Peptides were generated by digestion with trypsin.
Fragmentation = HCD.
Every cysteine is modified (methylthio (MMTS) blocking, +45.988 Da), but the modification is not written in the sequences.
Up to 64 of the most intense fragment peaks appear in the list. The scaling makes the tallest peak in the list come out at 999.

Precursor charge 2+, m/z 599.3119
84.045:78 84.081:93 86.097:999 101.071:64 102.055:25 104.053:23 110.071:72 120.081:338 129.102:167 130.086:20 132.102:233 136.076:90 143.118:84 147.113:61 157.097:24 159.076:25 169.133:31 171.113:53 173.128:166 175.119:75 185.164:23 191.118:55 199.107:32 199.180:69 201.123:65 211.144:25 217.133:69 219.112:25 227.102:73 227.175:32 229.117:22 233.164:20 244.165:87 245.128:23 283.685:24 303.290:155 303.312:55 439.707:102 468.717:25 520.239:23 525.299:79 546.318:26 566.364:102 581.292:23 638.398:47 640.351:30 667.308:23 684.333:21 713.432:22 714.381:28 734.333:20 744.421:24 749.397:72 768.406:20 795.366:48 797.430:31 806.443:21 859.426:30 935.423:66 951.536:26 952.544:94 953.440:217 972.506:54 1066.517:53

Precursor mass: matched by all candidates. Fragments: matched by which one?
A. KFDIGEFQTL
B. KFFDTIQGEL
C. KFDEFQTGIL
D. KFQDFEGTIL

The answer is C.

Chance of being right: 0.98
Assignments:
mz,ion
84.045,imm. E-H2O
84.081,imm. K-NH3
86.097,imm. L/I
101.071,imm. Q
102.055,imm. E
120.081,imm. F
132.102,y1
143.118,int. GI-CO
159.076,int. TG
171.113,int. GI
227.175,y2-H2O
439.707,b7-H2O++
520.239,b4
667.308,b5
795.366,b6
935.423,b8-H2O
953.440,b8
1066.517,b9